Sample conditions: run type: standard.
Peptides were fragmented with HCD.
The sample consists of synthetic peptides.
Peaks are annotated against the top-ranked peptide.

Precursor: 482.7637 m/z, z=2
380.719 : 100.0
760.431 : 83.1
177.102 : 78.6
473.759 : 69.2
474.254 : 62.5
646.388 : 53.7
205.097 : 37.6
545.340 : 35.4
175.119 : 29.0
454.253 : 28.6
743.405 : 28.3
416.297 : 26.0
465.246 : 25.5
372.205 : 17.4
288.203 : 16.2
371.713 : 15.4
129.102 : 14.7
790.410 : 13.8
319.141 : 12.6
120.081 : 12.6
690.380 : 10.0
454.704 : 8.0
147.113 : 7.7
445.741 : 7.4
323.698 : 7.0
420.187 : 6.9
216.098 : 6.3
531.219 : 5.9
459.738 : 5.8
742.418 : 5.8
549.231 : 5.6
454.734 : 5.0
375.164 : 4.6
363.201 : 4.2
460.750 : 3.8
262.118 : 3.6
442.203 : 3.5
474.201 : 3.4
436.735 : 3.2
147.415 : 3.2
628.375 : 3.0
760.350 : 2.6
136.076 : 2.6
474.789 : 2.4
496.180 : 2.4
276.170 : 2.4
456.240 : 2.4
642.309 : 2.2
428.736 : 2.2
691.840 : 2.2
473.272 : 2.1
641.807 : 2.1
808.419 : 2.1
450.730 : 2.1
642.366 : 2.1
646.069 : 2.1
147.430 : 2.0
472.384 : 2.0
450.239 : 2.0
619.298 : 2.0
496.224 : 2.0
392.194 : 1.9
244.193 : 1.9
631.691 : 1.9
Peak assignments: {"175.119": "y1", "288.203": "y2", "416.297": "y3", "545.340": "y4", "646.388": "y5", "323.698": "y5^2", "760.431": "y6", "380.719": "y6^2", "454.253": "y7^2", "205.097": "b2", "319.141": "b3", "420.187": "b4", "549.231": "b5", "790.410": "b7", "628.375": "y5-18", "742.418": "y6-18", "743.405": "y6-17", "371.713": "y6-18^2", "372.205": "y6-17^2", "445.741": "y7-17^2", "531.219": "b5-18", "177.102": "a2", "392.194": "a4", "473.759": "parent-18^2", "474.254": "parent-17^2", "216.098": "internal NT", "262.118": "internal FN", "120.081": "Imm-F"}
Sequences that fit:
1) GFNTEKIR (0.99)
PTMs: none
Molecular formula: C42H69N13O13
Calculated mass: 963.5138 Da
Mass error: -1.0 ppm
Matched intensity: 84%
Backbone bonds with an ion: 7 of 7
Order not fixed by the main ion series: none